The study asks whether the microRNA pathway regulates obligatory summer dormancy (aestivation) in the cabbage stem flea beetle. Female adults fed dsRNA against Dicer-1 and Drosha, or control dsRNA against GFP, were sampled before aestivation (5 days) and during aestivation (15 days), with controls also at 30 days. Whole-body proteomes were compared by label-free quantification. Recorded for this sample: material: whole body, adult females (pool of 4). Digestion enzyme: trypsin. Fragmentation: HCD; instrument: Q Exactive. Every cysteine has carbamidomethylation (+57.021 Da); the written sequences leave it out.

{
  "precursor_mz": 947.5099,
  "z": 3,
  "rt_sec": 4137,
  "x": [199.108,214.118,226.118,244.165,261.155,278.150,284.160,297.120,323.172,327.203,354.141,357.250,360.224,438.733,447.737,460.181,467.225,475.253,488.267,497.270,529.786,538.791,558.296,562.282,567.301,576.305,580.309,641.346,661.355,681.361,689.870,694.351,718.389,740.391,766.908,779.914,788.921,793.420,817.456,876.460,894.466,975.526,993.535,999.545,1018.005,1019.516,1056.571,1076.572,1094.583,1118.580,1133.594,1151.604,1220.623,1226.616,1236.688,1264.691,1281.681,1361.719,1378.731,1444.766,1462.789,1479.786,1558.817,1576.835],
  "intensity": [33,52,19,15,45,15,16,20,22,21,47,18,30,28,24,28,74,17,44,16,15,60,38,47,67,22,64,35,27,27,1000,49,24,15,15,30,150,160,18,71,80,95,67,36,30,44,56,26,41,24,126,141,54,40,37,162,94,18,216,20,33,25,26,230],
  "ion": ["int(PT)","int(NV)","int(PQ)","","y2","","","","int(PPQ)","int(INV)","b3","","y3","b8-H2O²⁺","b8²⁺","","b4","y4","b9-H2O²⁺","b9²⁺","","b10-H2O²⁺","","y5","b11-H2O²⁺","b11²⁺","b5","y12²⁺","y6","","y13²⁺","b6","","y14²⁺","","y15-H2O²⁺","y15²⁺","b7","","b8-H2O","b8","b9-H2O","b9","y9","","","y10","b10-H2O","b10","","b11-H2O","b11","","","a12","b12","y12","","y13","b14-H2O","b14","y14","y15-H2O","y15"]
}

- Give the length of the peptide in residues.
  Number of residues: 27.

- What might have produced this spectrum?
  {"DTHIINVTVTGIPTPPQGPLQVSDVNK": "confident, 99%"}

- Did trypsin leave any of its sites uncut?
  No missed sites.

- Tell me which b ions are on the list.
  b3, b4, b5, b6, b7, b8, b9, b10, b11, b12 and b14.

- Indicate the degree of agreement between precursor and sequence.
  m/z calculated: 947.5099. Resulting error: 0.0 ppm.